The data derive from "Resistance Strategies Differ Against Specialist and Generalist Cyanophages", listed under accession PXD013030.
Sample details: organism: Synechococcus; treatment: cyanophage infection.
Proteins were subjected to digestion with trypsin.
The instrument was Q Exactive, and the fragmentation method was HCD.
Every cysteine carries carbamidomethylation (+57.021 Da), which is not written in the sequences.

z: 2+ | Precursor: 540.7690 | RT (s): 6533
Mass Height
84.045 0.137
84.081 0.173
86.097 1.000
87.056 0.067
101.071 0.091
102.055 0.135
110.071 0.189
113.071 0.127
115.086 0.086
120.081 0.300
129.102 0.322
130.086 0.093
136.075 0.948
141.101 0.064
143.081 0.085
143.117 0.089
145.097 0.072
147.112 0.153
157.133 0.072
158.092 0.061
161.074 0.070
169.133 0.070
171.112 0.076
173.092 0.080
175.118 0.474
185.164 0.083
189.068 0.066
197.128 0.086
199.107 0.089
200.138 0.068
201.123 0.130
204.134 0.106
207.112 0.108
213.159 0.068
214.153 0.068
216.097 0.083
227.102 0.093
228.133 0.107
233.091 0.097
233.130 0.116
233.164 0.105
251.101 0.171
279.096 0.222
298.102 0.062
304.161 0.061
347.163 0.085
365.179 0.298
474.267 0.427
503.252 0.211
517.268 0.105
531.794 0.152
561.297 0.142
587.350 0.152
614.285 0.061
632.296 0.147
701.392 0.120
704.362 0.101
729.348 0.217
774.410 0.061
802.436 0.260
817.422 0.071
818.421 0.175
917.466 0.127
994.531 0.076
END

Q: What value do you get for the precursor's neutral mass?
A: 1079.523 Da. Working: subtract the proton mass 1.00728 from the m/z, then multiply by 2.

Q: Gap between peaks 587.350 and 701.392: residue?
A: The gap is 114.042, which matches asparagine (N), residue mass 114.043.

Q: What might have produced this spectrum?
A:
  YDTNIGIER [secure, 99%]

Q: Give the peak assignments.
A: 84.045 Imm-E-H2O, 86.097 Imm-L/I, 87.056 Imm-N, 102.055 Imm-E, 136.075 Imm-Y, 143.117 int IG-CO, 158.092 y1-NH3, 171.112 int IG, 175.118 y1, 200.138 int NI-CO, 216.097 int TN, 228.133 int NI, 251.101 a2, 279.096 b2, 304.161 y2, 474.267 y4, 587.350 y5, 701.392 y6, 802.436 y7, 917.466 y8

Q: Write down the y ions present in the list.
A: y1, y2, y4, y5, y6, y7 and y8.

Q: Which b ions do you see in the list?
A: b2.

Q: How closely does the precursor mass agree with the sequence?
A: Expected m/z 540.7696; deviation -1.2 ppm.

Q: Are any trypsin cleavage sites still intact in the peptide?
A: No, none.